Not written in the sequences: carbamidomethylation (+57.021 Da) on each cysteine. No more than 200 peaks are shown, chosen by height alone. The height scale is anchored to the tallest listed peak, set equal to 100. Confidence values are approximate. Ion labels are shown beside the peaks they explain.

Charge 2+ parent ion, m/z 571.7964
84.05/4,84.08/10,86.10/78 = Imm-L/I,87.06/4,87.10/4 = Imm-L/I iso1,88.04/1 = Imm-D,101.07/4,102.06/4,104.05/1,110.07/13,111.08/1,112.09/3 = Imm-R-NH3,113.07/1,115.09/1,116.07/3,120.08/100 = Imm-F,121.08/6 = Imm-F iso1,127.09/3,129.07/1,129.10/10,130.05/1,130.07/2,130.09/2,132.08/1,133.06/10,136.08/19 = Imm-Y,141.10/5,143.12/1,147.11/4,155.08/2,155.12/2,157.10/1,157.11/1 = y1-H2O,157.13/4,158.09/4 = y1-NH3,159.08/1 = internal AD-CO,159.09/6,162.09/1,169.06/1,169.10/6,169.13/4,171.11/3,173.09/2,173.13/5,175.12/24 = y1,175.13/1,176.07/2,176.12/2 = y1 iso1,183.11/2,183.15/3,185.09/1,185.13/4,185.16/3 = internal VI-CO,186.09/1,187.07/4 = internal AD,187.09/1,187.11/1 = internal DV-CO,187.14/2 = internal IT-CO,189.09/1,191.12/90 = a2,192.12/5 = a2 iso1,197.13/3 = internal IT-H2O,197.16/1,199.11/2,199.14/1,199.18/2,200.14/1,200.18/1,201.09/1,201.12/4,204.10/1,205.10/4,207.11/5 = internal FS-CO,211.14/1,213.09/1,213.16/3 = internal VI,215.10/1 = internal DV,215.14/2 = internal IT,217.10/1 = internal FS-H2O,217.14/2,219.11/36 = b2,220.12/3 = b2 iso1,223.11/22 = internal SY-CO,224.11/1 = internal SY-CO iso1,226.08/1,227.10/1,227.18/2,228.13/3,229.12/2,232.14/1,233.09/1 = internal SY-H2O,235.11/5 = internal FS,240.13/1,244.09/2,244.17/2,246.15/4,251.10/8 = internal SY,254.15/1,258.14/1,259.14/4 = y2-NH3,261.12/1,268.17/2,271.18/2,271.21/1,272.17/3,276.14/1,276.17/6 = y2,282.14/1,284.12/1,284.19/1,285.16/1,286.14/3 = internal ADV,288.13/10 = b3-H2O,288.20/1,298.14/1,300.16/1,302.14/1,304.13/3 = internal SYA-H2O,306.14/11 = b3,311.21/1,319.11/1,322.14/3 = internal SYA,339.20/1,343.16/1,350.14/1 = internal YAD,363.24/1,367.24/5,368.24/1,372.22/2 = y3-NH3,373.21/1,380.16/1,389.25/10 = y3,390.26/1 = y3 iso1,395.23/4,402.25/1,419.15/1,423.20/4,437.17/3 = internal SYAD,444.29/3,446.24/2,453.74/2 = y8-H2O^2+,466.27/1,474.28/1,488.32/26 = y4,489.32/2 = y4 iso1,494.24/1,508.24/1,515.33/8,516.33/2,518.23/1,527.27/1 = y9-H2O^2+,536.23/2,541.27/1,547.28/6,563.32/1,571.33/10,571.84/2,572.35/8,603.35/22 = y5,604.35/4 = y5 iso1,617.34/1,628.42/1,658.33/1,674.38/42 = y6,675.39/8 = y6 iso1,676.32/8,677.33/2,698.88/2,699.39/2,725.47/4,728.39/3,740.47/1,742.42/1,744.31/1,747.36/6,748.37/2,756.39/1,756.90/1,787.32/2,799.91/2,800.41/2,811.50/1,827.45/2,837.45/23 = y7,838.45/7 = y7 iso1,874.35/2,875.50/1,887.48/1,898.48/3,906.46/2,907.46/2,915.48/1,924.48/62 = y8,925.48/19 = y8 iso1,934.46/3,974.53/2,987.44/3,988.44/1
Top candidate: AFSYADVITR
Probability: 99%
Other contenders: none
Elemental formula: C52H79N13O16
Precursor error: +1.3 ppm
Explained intensity: 68%
Source protein: TssC1 N-terminal domain-containing protein (MXAN_0113, Q1DG27)
Residues: 79-88
Species: Myxococcus xanthus
Neutral mass: 1141.578 Da

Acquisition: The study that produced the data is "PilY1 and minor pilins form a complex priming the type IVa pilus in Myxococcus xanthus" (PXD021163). The sample was prepared from Myxococcus xanthus DK 1622. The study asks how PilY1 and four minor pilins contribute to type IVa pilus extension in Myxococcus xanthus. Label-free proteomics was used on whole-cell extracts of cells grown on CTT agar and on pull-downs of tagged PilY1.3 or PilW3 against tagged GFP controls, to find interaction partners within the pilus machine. The peptides result from digestion with trypsin. Spectra from Q Exactive.